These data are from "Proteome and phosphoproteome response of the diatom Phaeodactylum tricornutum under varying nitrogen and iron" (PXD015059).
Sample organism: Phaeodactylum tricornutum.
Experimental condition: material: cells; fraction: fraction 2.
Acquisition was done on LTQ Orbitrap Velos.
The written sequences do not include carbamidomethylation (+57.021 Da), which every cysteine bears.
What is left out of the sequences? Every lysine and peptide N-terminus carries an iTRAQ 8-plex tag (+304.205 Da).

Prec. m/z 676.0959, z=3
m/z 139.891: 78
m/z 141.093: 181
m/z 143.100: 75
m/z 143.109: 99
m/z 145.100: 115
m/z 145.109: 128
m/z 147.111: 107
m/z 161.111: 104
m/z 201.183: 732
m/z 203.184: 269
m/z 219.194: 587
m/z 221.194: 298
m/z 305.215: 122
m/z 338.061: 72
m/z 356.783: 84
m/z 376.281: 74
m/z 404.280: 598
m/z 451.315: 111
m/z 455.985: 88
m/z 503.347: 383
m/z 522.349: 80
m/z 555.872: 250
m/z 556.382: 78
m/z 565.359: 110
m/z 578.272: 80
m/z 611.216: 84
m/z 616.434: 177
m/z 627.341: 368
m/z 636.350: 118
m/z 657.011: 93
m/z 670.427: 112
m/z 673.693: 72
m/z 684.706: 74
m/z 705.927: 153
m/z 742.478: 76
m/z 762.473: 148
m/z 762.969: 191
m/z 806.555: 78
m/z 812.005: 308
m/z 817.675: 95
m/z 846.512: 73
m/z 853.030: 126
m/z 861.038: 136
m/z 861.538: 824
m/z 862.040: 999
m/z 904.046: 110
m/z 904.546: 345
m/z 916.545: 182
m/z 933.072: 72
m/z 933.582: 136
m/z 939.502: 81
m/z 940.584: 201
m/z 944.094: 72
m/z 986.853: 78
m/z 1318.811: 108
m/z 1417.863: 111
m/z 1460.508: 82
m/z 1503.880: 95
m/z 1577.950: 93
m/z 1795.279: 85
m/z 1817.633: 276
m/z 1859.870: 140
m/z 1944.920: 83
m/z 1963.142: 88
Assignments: 451.315 y1 +K | 565.359 y2 +N | 555.872 y4++ +KL | 705.927 y7++ +GQD | 762.473 y8++ +L | 812.005 y9++ +V | 404.280 b1 +V | 503.347 b2 +V | 616.434 b3 +L | 916.545 b6 +GQD | 376.281 a1 | 670.427 parent-NH3+++ | 305.215 tag ion | 556.382 y4++ isotope | 762.969 y8++ isotope
Leading candidate: VVLGQDKLNK
Chance of being right: 99%
Modified residues: only the fixed ones | Formula: C70[13C]21H160N23[15N]3O24 | Theoretical neutral mass: 2025.2714 Da | Mass error: -2.7 ppm | Intensity explained: 26% | Cleavages seen: 6 of 9 | Stretches of unproven order: G4-D6, K7-L8